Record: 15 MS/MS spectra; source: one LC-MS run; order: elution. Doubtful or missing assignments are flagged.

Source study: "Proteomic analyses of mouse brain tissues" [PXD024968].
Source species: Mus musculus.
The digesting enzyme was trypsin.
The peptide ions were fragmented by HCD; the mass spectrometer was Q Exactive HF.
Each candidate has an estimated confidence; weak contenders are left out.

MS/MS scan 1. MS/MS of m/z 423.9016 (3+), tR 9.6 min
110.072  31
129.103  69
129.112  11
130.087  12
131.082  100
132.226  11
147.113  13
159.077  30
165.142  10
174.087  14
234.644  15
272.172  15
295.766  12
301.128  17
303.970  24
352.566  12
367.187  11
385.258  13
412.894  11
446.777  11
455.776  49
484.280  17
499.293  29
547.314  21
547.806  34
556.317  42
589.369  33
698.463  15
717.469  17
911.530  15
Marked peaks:
272.17: y2
385.26: y3
698.46: y6
455.78: y8^2
499.29: y9^2
556.32: y10^2
159.08: b2
446.78: y8-H2O^2
547.31: y10-H2O^2
547.81: y10-NH3^2
131.08: a2
Peptide: SANSPDGKKLPR
Probability correct: 0.99
Close rivals: nothing close
Elemental formula: C53H92N18O18; Calculated mass: 1268.6837 Da; Error: -0.6 ppm; Cleavages seen: 6 of 11; Measured neutral mass: 1268.683 Da

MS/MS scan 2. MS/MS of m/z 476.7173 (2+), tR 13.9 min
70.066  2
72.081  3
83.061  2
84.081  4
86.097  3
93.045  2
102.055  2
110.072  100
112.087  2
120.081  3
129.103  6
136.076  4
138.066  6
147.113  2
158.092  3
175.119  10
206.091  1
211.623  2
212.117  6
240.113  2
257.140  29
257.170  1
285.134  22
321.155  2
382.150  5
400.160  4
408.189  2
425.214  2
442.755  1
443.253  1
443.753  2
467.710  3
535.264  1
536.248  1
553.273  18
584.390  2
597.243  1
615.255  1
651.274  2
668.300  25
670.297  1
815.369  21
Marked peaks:
175.12: y1
425.21: y3
553.27: y4
668.30: y5
815.37: y6
408.19: y6^2
285.13: b2
400.16: b3
615.26: b5
158.09: y1-NH3
321.16: y2-NH3
535.26: y4-H2O
536.25: y4-NH3
651.27: y5-NH3
382.15: b3-H2O
597.24: b5-H2O
257.14: a2
467.71: precursor-H2O^2
110.07: imm(H)
112.09: imm(R-NH3)
120.08: imm(F)
136.08: imm(Y)
Peptide: HFDQSYR
Probability correct: 0.99
Close rivals: nothing close
Elemental formula: C42H57N13O13; Calculated mass: 951.4199 Da; Error: +0.2 ppm; Cleavages seen: 6 of 6; Measured neutral mass: 951.420 Da

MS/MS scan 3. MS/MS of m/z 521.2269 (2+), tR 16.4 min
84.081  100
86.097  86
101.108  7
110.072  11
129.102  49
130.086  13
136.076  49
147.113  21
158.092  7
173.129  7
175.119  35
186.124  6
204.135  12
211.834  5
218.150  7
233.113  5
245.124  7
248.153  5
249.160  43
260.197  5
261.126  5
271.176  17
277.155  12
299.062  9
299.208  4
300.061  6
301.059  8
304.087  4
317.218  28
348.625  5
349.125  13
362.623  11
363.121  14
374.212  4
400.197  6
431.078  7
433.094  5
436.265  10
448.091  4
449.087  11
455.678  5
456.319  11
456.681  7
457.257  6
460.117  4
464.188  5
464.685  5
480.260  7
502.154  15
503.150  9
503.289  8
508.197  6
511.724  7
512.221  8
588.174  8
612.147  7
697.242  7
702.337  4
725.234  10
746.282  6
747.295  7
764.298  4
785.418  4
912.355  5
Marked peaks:
147.11: y1
129.10: y1-H2O
130.09: y1-NH3
245.12: y4-H2O^2
101.11: a1
512.22: precursor-H2O^2
84.08: imm(K-NH3)
Peptide: KDMC(cam)SWSK
Probability correct: 0.35
Close rivals: nothing close
Measured neutral mass: 1040.439 Da

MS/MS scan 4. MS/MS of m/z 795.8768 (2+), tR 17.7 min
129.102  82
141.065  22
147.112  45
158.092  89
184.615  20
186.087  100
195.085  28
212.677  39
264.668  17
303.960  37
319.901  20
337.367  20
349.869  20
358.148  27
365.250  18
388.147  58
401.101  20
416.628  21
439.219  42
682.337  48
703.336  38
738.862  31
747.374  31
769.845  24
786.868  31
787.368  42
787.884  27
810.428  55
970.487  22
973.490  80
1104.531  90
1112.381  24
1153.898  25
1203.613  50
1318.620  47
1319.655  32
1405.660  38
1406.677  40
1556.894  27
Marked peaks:
147.11: y1
439.22: y3
682.34: y5
810.43: y6
973.49: y7
1104.53: y8
1203.61: y9
1318.62: y10
1405.66: y11
703.34: y11^2
738.86: y12^2
186.09: b2
388.15: b4
129.10: y1-H2O
158.09: a2
786.87: precursor-H2O^2
787.37: precursor-NH3^2
Peptide: NASDVMYKKDYEK
Probability correct: 0.99
Close rivals: nothing close
Elemental formula: C69H107N17O24S; Calculated mass: 1589.7396 Da; Error: -0.3 ppm; Cleavages seen: 10 of 12; Measured neutral mass: 1589.739 Da

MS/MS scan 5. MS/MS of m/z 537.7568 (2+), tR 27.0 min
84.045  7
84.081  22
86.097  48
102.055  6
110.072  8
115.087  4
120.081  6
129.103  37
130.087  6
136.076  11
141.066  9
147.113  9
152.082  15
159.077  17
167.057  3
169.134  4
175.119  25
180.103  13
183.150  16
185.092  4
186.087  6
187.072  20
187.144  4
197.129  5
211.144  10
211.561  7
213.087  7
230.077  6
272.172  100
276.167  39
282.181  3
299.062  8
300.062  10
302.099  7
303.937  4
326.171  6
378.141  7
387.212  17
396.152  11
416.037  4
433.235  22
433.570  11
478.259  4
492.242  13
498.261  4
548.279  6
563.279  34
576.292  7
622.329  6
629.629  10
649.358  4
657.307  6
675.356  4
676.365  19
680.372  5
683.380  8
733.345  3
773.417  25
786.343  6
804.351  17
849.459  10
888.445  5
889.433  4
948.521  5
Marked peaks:
175.12: y1
276.17: y2
492.24: y4
563.28: y5
676.37: y6
773.42: y7
387.21: y7^2
888.45: y8
187.07: b2
302.10: b3
159.08: a2
282.18: int. PLA
326.17: int. DPL
84.05: imm(E-H2O)
86.10: imm(L/I)
102.06: imm(E)
Peptide: GEDPLATDTR
Probability correct: 0.99
Close rivals: nothing close
Elemental formula: C43H71N13O19; Calculated mass: 1073.4989 Da; Error: +0.1 ppm; Cleavages seen: 7 of 9; Measured neutral mass: 1073.499 Da

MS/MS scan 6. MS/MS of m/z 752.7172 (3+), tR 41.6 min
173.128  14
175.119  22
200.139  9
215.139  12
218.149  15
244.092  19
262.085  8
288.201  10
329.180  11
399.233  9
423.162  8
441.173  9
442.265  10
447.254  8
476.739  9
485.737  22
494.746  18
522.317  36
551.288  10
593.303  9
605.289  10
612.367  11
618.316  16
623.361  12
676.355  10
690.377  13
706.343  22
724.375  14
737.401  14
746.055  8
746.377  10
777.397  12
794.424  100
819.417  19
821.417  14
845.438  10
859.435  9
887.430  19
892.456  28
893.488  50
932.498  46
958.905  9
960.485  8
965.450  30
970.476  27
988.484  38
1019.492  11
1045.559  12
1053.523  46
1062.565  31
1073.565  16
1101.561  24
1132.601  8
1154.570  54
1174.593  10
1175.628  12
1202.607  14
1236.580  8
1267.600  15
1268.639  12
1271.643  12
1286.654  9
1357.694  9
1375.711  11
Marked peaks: no ion series assigned
Peptide: no confident match
Measured neutral mass: 2255.130 Da
Several fragments fit a peptide of similar m/z: EIRPGGNYTITC(cam)VGNTPHLR, charge 3, m/z 752.38; its peaks: y1 175.12, y2 288.20, b3 399.23, y4 522.32, y5 623.36, b7 724.38, y6 737.40, y7 794.42, b9 988.48, y9 1053.52, y10 1154.57

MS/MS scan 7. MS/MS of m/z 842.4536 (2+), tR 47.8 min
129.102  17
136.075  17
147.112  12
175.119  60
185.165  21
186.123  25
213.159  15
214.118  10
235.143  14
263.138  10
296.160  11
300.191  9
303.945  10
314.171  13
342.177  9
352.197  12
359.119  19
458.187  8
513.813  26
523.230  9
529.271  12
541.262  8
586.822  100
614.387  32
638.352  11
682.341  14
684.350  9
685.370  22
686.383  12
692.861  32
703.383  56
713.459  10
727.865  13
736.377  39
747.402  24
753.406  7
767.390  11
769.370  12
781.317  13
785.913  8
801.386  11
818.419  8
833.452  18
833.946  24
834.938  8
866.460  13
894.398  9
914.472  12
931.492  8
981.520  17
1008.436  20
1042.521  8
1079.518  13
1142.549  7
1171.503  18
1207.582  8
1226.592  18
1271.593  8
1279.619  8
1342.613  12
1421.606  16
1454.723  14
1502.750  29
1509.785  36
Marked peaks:
175.12: y1
703.38: y6
931.49: y8
586.82: y10^2
692.86: y12^2
736.38: y13^2
785.91: y14^2
213.16: b2
300.19: b3
753.41: b7
981.52: b9
1509.79: b14
685.37: y6-H2O
801.39: y7-NH3
914.47: y8-NH3
1042.52: y9-NH3
684.35: y12-NH3^2
1454.72: y13-NH3
727.87: y13-NH3^2
185.17: a2
833.45: precursor-H2O^2
833.95: precursor-NH3^2
682.34: int. PDLQLD
Peptide: IVSPDLQLDASVRDR
Probability correct: 0.99
Close rivals: nothing close
Elemental formula: C71H122N22O25; Calculated mass: 1682.8951 Da; Error: -1.5 ppm; Cleavages seen: 7 of 14; Measured neutral mass: 1682.893 Da
Probable second peptide in the scan: NVQAEEM(ox)VEFSSGLK, charge 2, m/z 842.39; its peaks: y1 147.11, b2 214.12, b3 342.18, y6 638.35, y7 767.39, y8 866.46, y12 1342.61

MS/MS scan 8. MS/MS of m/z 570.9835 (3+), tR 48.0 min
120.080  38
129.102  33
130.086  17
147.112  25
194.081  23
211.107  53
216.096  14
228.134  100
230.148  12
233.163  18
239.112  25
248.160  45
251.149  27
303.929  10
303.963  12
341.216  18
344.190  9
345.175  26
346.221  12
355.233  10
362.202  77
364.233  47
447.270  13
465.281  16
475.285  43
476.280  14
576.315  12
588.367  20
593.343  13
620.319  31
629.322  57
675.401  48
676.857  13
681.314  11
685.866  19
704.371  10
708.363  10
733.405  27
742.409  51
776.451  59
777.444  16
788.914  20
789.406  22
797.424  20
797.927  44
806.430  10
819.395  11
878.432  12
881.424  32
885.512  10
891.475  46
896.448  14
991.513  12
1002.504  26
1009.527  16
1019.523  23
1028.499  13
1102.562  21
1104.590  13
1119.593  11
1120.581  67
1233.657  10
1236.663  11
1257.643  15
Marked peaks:
147.11: y1
1257.64: y10
629.32: y10^2
685.87: y11^2
742.41: y12^2
806.43: y13^2
228.13: b2
341.22: b3
129.10: y1-H2O
130.09: y1-NH3
620.32: y10-H2O^2
676.86: y11-H2O^2
733.41: y12-H2O^2
797.42: y13-H2O^2
797.93: y13-NH3^2
211.11: b2-NH3
355.23: int. QLI
Peptide: VQLIKHQRHHTGEK
Probability correct: 0.65
Close rivals: nothing close
Measured neutral mass: 1709.929 Da

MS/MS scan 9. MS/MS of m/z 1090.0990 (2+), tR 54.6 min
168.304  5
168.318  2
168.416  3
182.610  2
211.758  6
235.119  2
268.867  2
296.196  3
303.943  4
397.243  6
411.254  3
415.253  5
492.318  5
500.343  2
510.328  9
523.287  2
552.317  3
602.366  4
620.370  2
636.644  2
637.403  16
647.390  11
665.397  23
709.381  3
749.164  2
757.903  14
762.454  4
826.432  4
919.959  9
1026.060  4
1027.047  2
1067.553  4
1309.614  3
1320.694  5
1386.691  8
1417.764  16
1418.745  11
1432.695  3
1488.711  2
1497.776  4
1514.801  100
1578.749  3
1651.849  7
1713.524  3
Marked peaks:
1320.69: y11
1417.76: y12
709.38: y12^2
1514.80: y13
757.90: y13^2
1651.85: y14
826.43: y14^2
415.25: b4
665.40: b6
762.45: b7
1497.78: y13-NH3
296.20: b3-H2O
397.24: b4-H2O
510.33: b5-H2O
647.39: b6-H2O
637.40: a6
235.12: int. HP
Peptide: LTVTLHPPPTETTLRPMFK
Probability correct: 0.90
Close rivals: nothing close
Elemental formula: C100H163N25O27S; Calculated mass: 2178.1871 Da; Error: -1.7 ppm; Cleavages seen: 5 of 18; Measured neutral mass: 2178.183 Da

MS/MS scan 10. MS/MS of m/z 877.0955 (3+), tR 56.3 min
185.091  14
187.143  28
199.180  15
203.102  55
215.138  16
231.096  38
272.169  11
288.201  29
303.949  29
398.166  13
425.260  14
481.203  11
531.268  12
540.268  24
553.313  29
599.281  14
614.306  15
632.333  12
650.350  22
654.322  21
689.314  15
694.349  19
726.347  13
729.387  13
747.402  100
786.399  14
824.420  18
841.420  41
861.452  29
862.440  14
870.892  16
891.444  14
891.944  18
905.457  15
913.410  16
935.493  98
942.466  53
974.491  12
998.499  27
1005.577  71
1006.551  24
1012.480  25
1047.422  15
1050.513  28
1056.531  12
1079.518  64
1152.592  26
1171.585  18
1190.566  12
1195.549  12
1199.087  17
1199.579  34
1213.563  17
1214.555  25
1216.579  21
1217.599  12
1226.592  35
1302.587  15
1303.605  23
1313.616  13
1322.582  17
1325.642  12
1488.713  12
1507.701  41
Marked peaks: no ion series assigned
Peptide: unassigned
Measured neutral mass: 2628.265 Da
Several fragments fit a peptide of similar m/z: TEGGATVTVKDDQVFSMNPPKYDK, charge 3, m/z 876.43; its peaks: b2 231.10, y5 650.35, y6 747.40, y7 861.45, y9 1079.52, y10 1226.59

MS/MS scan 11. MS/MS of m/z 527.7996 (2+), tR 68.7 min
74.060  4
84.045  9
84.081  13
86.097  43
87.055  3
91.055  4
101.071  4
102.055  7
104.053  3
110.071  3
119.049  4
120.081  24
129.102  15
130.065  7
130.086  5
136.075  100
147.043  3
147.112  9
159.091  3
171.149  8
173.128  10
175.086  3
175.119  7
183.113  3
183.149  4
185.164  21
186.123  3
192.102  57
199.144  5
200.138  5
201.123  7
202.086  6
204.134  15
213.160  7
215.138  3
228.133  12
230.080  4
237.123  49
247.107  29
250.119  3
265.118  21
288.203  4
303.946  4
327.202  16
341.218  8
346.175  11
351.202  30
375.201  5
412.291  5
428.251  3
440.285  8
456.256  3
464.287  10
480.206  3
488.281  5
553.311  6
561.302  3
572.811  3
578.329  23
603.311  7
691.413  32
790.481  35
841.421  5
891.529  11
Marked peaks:
147.11: y1
204.13: y2
351.20: y3
464.29: y4
578.33: y5
691.41: y6
790.48: y7
891.53: y8
265.12: b2
129.10: y1-H2O
130.09: y1-NH3
186.12: y2-H2O
561.30: y5-NH3
247.11: b2-H2O
346.18: b3-H2O
237.12: a2
173.13: int. TV-CO
183.11: int. TV-H2O
185.16: int. VI-CO
200.14: int. IN-CO
201.12: int. TV
213.16: int. VI
228.13: int. IN
327.20: int. VIN
341.22: int. INL
375.20: int. NLF
428.25: int. TVIN
440.29: int. VINL
74.06: imm(T)
84.08: imm(K-NH3)
86.10: imm(L/I)
87.06: imm(N)
120.08: imm(F)
136.08: imm(Y)
Peptide: YTVINLFGK
Probability correct: 0.99
Close rivals: nothing close
Elemental formula: C51H79N11O13; Calculated mass: 1053.5859 Da; Error: -1.2 ppm; Cleavages seen: 8 of 8; Measured neutral mass: 1053.585 Da

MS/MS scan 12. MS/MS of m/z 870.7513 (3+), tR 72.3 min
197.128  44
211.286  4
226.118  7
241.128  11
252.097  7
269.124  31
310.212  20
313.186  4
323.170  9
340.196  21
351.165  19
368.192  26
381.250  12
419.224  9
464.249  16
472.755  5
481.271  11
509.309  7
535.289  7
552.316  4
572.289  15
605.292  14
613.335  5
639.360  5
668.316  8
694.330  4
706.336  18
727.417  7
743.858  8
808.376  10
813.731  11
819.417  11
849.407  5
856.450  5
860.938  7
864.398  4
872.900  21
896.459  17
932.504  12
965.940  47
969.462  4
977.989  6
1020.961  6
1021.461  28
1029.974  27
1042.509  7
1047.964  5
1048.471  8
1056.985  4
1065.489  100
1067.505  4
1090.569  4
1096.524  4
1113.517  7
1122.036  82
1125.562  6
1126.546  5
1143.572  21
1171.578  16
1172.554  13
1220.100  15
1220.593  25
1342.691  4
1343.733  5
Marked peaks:
727.42: y6
856.45: y7
1143.57: y10
572.29: y10^2
694.33: y12^2
743.86: y13^2
808.38: y14^2
872.90: y15^2
965.94: y16^2
1029.97: y17^2
1065.49: y18^2
1122.04: y19^2
1171.58: y20^2
1220.10: y21^2
813.73: y21^3
269.12: b3
368.19: b4
481.27: b5
552.32: b6
639.36: y5-NH3
1125.56: y10-H2O
1126.55: y10-NH3
864.40: y15-NH3^2
1020.96: y17-H2O^2
1021.46: y17-NH3^2
1056.99: y18-NH3^2
1113.52: y19-NH3^2
252.10: b3-NH3
351.17: b4-NH3
464.25: b5-NH3
535.29: b6-NH3
241.13: a3
340.20: a4
197.13: int. PV
310.21: int. PVI
313.19: int. IAQ
381.25: int. PVIA
509.31: int. PVIAQ
1220.59: y21^2+i
Peptide: GNPVIAQWEEVEDASEEAPLRDR
Probability correct: 0.99
Close rivals: nothing close
Elemental formula: C111H172N32O41; Calculated mass: 2609.2358 Da; Error: -1.4 ppm; Cleavages seen: 13 of 22; Measured neutral mass: 2609.232 Da

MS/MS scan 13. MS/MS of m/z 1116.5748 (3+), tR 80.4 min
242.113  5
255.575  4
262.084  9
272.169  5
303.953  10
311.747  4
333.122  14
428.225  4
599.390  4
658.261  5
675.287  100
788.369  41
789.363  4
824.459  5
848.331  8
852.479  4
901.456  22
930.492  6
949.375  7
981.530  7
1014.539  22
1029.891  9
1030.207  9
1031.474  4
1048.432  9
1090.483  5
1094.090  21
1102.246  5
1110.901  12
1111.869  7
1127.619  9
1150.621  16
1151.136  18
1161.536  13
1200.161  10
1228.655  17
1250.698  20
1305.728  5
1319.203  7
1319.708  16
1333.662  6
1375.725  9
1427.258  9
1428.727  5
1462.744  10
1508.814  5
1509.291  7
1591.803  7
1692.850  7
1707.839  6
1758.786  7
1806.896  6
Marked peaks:
272.17: y2
599.39: y5
1305.73: y11
824.46: y13^2
1094.09: y18^2
1150.62: y19^2
1200.16: y20^2
1250.70: y21^2
1319.20: y22^2
262.08: b2
333.12: b3
848.33: b7
949.38: b8
1048.43: b9
1161.54: b10
1110.90: precursor-NH3^3
1319.71: y22^2+i
Peptide: TC(cam)AYTNHTVLPEALERWPVHLMETLLPR
Probability correct: 0.90
Close rivals: nothing close
Elemental formula: C150H235N41O42S2; Calculated mass: 3346.6955 Da; Error: +2.1 ppm; Cleavages seen: 11 of 27; Measured neutral mass: 3346.703 Da
Probable second peptide in the scan: ANIENTESFTLLIIPEC(cam)NR, charge 2, m/z 1117.56; its peaks: y5 675.29, y6 788.37, y7 901.46, y8 1014.54, y9 1127.62, b12 1333.66, y11 1375.73, y13 1591.80, y14 1692.85, y15 1806.90

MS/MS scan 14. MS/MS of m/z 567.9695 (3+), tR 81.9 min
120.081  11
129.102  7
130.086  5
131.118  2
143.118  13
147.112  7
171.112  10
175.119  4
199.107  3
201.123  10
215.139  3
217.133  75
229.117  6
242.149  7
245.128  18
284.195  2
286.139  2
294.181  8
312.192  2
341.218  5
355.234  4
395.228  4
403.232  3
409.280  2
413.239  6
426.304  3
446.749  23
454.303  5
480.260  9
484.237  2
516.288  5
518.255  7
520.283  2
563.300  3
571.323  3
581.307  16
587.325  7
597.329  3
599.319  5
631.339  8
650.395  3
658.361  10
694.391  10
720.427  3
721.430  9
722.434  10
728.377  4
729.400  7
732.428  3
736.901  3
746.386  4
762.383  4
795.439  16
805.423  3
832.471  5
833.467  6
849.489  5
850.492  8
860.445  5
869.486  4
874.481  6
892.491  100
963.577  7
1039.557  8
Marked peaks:
175.12: y1
516.29: y5
587.33: y6
658.36: y7
729.40: y8
860.45: y9
484.24: b5-H2O
597.33: b6-H2O
Peptide: SAIETIVQMAAANGIGR
Probability correct: 0.90
Close rivals: nothing close
Elemental formula: C71H124N22O24S; Calculated mass: 1700.8880 Da; Error: -0.8 ppm; Cleavages seen: 6 of 16; Measured neutral mass: 1700.887 Da

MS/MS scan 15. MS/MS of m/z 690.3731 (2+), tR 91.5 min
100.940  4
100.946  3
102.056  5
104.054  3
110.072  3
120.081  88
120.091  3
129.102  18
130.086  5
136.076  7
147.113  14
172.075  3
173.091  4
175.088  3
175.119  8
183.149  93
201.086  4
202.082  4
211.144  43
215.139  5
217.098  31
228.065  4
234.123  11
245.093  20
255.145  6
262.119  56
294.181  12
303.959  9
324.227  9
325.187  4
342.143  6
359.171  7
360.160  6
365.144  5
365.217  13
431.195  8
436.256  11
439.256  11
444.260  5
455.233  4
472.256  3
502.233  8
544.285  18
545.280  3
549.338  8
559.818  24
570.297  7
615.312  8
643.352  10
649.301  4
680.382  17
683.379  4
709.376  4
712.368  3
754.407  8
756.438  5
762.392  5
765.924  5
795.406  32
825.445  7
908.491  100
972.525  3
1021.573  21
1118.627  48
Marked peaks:
147.11: y1
294.18: y2
365.22: y3
436.26: y4
549.34: y5
680.38: y6
795.41: y7
908.49: y8
1021.57: y9
1118.63: y10
559.82: y10^2
262.12: b2
359.17: b3
472.26: b4
129.10: y1-H2O
130.09: y1-NH3
245.09: b2-NH3
342.14: b3-NH3
455.23: b4-NH3
234.12: a2
444.26: a4
183.15: int. PI-CO
211.14: int. PI
324.23: int. PIL
325.19: int. NPI
360.16: int. LDM
431.20: int. DMLA
439.26: int. PILD
570.30: int. PILDM
683.38: int. PILDML
104.05: imm(M)
120.08: imm(F)
Peptide: FNPILDMLAAFK
Probability correct: 0.99
Close rivals: nothing close
Elemental formula: C66H102N14O16S; Calculated mass: 1378.7319 Da; Error: -0.2 ppm; Cleavages seen: 10 of 11; Measured neutral mass: 1378.732 Da